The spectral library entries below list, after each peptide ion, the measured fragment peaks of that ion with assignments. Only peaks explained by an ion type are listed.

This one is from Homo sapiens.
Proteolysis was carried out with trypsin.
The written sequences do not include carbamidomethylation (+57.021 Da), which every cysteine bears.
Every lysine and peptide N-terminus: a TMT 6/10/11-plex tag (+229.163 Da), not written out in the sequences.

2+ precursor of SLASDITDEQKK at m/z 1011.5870
230.170 100 cleaved tag
317.202 35 b1
376.276 18 y1
402.291 8 a2
430.285 32 b2
501.323 40 b3
588.355 12 b4
703.383 44 b5
733.533 16 y2
990.642 19 y4
1032.541 31 b8
1105.668 12 y5
1319.796 18 y7
Est. probability: 99%